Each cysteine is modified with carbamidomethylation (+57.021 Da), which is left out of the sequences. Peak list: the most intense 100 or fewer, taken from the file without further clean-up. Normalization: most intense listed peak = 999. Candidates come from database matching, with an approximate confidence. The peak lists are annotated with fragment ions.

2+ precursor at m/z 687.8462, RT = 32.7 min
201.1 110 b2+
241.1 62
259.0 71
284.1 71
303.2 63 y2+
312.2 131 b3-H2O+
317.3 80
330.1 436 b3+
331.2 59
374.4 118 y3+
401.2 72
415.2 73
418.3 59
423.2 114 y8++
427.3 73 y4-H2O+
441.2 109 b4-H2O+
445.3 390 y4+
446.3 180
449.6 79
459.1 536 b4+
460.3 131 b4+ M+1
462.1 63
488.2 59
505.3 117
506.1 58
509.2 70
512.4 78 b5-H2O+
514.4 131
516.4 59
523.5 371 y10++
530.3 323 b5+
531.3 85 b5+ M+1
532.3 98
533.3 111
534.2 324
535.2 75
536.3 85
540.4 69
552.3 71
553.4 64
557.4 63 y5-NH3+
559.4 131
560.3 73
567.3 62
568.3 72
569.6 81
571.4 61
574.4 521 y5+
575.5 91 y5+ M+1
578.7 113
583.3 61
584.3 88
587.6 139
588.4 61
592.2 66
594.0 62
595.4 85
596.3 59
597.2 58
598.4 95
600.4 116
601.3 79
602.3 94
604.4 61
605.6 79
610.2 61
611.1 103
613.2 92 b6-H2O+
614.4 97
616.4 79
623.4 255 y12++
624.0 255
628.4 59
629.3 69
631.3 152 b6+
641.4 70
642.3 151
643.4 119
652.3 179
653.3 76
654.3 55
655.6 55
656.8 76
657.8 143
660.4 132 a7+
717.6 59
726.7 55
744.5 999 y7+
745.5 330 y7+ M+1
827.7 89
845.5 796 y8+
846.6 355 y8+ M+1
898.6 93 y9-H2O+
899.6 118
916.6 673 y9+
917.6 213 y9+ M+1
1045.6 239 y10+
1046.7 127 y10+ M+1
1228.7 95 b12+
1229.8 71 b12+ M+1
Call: (ac)-SAEEATGLEAARK [firm]
Matched intensity: 58%; Measured neutral mass: 1373.678 Da

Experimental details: The sample is from Trypanosoma cruzi Dm28c. The study looks for protein interactors of the mRNA export factors TcSub2 and TceIF4AIII in Trypanosoma cruzi, to find new parts of the trypanosome mRNA maturation and export machinery. Each bait purification is paired with a wild-type control purification. Sample details: strain: Dm28c; genotype: wild type. The digesting enzyme was trypsin. Mass spectrometer used: LTQ Orbitrap XL ETD. Low-resolution MS/MS; allow 0.5 m/z on fragment masses.